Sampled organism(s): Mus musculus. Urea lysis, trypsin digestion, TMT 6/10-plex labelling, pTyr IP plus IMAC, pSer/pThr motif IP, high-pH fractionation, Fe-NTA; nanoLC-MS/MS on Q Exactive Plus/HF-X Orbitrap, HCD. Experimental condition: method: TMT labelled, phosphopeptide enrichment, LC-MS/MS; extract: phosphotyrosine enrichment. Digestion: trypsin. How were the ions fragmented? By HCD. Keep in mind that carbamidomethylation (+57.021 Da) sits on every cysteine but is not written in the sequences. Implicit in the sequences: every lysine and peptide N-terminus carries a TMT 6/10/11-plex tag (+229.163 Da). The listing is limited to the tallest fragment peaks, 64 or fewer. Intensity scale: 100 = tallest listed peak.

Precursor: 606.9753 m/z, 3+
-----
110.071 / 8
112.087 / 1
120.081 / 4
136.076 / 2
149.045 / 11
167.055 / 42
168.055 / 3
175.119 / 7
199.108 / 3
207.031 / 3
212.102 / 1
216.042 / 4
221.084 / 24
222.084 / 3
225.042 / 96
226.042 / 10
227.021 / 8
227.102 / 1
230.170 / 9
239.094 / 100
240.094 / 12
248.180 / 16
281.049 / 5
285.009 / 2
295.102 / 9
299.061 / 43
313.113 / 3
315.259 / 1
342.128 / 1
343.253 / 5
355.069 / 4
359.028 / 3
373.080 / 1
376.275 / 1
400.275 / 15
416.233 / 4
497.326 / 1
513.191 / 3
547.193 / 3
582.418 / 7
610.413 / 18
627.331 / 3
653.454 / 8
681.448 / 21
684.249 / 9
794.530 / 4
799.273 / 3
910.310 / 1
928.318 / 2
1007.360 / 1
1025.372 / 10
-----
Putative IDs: {"LGPLALPEDHY[+79.9663]ER": "99%"}
Mods: phosphorylation on Y11 | Precursor error: +6.8 ppm | Bonds covered: 11 of 12 | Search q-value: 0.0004 | Source protein: Protocadherin 1 (Pcdh1, F7BJK1) | Protein's organism: Mus musculus | Measured neutral mass: 1817.904 Da
Explained peaks: y1 at 175.119 | y3 at 547.193 | y4 at 684.249 | y5 at 799.273 | y6 at 928.318 | y7 at 1025.372 | y7 2+ at 513.191 | b1 at 343.253 | b2 at 400.275 | b3 at 497.326 | b4 at 610.413 | b5 at 681.448 | b6 at 794.530 | y6-H2O at 910.310 | y7-H2O at 1007.360 | a1 at 315.259 | a4 at 582.418 | a5 at 653.454 | int. PED at 342.128 | Imm-H at 110.071 | Imm-R-NH3 at 112.087 | Imm-Y at 136.076 | Imm-Y(ph) at 216.042 | whole tag at 230.170